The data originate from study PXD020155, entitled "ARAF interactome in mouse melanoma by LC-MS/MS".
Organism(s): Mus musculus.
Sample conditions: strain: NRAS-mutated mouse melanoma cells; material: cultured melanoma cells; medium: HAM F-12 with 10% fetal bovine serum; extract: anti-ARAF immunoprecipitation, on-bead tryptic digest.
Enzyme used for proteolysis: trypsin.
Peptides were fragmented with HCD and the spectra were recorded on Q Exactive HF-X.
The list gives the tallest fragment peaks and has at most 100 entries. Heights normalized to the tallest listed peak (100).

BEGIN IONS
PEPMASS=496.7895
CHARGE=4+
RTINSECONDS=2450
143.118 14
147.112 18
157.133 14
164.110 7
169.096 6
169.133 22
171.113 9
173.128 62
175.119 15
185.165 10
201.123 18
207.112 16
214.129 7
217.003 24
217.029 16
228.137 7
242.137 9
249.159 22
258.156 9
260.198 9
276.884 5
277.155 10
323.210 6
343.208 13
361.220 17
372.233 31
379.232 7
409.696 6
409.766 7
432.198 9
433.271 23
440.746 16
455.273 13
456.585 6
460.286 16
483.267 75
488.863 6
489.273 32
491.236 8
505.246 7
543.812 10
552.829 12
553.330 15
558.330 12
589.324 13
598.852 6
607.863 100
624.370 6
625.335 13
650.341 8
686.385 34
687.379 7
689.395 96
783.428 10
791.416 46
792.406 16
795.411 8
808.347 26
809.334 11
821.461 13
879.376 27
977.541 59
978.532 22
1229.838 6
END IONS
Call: RTPQPVSIKPPPPEVVSR
Posterior probability: 0.99
PTMs: none
Theoretical neutral mass: 1983.1265 Da
Share of listed intensity explained: 38%
Bond coverage: 11 of 17
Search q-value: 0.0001
Source protein: Protein CASC3 (Casc3, Q8K3W3)
Position in protein: 678-695
Species: Mus musculus
Observed mass: 1983.129 Da
Order not fixed by the main ion series: R1-T2, P3-Q4, P5-I8, V16-S17
Explained peaks: 689.395 b13-H2O++ | 483.267 b4 | 977.541 y9 | 686.385 y6 | 489.273 y9++ | 361.220 y3 | 440.746 y8++ | 460.286 y4 | 175.119 y1 | 553.330 y10++ | 455.273 a4 | 343.208 y3-H2O | 589.324 y5 | 552.829 b10++ | 783.428 y7 | 242.137 b4++ | 258.156 b2 | 323.210 int. KPP